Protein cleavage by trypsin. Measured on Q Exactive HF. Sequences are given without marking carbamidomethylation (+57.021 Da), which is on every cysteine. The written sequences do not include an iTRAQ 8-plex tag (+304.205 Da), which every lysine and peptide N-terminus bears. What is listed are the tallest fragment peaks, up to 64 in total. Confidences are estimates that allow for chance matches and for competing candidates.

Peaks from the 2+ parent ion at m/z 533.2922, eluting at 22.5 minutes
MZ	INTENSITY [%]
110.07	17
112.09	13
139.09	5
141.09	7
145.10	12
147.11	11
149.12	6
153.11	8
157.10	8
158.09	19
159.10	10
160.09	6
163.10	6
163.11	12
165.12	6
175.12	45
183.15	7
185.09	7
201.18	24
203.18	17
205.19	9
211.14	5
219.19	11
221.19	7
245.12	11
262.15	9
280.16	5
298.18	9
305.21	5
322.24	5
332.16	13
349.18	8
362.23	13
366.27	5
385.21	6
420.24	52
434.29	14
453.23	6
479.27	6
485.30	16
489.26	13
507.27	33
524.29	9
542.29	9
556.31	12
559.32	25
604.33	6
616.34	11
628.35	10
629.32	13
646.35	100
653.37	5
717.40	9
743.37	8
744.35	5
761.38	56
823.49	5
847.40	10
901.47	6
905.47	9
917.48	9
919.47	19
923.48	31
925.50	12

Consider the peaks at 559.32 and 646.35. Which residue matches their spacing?
A residue mass of 87.03, that of serine (S), matches the observed gap of 87.03.

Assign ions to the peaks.
y1	175.12
y2	262.15
y3	349.18
y5	559.32
y5++	280.16
y6	646.35
b1	420.24
b2	507.27
b3	604.33
b4	717.40
y1-NH3	158.09
y2-NH3	245.12
y3-NH3	332.16
y5-NH3	542.29
y6-H2O	628.35
y6-NH3	629.32
b2-H2O	489.26
a2	479.27
precursor-H2O++	524.29
int. SP-CO	157.10
int. PL-CO	183.15
int. SP	185.09
int. PL	211.14
int. SPL	298.18
int. SPLS	385.21
Imm-R-NH3	112.09

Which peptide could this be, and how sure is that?
DSPLSSR
Chance of being right: 98%
Other contenders: none

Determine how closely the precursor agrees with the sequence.
Computed m/z 533.2957, giving -6.6 ppm error.